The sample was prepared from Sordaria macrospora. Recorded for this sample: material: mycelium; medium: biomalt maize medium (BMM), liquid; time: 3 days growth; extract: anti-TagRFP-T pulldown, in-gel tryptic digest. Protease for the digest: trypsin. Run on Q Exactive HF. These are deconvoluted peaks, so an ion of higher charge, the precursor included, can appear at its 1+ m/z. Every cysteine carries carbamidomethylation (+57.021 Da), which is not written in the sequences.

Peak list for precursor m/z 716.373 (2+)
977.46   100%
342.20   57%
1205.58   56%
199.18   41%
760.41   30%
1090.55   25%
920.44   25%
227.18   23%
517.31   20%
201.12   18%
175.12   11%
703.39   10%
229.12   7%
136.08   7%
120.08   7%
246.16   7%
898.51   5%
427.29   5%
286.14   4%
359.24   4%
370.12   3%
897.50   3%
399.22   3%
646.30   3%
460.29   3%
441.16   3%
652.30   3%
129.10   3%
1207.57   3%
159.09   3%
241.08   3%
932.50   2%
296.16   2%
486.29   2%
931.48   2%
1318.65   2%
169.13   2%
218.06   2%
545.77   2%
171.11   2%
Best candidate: LLDIGCGWGTLAR
How sure: 0.99
Other possibilities: n/a
Formula: C63H102N18O18S | Calculated mass: 1430.7340 Da | Intensity explained: 89% | Cleavages seen: 12 of 12 | Organism: Sordaria macrospora | Order not fixed by the main ion series: none
Assignments: 159.09 imm(W) | 171.11 int. IG | 175.12 y1 | 199.18 a2 | 201.12 int. LD-CO | 218.06 int. GC | 227.18 b2 | 229.12 int. LD | 246.16 y2 | 286.14 int. DIG | 342.20 b3 | 359.24 y3 | 399.22 int. LDIG | 460.29 y4 | 517.31 y5 | 545.77 y10(2+) | 703.39 y6 | 760.41 y7 | 920.44 y8 | 977.46 y9 | 1090.55 y10 | 1205.58 y11 | 1318.65 y12